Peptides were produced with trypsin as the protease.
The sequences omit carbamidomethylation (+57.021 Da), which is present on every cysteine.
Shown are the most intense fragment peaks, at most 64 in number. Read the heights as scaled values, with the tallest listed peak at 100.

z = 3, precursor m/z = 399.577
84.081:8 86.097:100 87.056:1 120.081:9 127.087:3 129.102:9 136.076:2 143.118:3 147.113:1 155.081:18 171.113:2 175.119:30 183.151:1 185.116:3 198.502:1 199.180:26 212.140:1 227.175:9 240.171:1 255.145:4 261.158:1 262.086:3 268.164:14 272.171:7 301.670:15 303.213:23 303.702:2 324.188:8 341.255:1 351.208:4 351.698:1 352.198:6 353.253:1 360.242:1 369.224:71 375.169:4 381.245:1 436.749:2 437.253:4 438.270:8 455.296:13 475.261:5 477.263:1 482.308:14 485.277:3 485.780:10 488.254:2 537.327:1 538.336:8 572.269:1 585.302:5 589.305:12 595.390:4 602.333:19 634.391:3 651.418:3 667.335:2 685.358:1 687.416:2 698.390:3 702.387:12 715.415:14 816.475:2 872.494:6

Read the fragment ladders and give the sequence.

For the precursor at m/z 399.577 in charge state 3+, the neutral mass is 1195.709 Da.

Reading from the C-terminal end, the y series starts at water plus a proton (19.018):
y1 175.119: +156.101 = R
y2 272.171: +97.052 = P
y3 369.224: +97.053 = P
y4 482.308: +113.084 = L/I
y5 595.390: +113.082 = L/I
What remains between the final y ion and the whole peptide (MH+)? 601.33 = a gap of unknown composition

b ions in order from the N-terminus, measured from a proton (1.007):
b ion 341.255: +340.248 = a gap of unknown composition
b ion 455.296: +114.041 = N
b ion 602.333: +147.037 = M(+15.99)
b ion 715.415: +113.082 = L/I

These steps get as far as <gap 340.248>NM(ox)LLPPR, leaving the gaps open. Any L could be I.

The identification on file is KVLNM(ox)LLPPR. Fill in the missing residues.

340.248: KVL, 340.247 by calculation
The whole peptide comes to 1195.711 Da, against 1195.709 measured.

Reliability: secure
Labelled peaks: 84.081 [imm. K-NH3]; 86.097 [imm. L/I]; 87.056 [imm. N]; 175.119 [y1]; 185.116 [y3++]; 255.145 [y2-NH3]; 262.086 [NM(ox) internal]; 272.171 [y2]; 301.670 [b5++]; 341.255 [b3]; 352.198 [y3-NH3]; 369.224 [y3]; 375.169 [LNM(ox) internal]; 438.270 [b4-NH3]; 455.296 [b4]; 482.308 [y4]; 485.277 [y8++]; 488.254 [LNM(ox)L internal]; 538.336 [b5-CH4SO]; 585.302 [b5-NH3]; 595.390 [y5]; 602.333 [b5]; 651.418 [b6-CH4SO]; 687.416 [a6]; 698.390 [b6-NH3]; 715.415 [b6]
Apparently also in the isolation window: ILPGILNGDKR (3+, m/z 399.24): 227.175 [b2]; 303.213 [y2]; 475.261 [y4]; 589.305 [y5]; 702.387 [y6]; 872.494 [y8]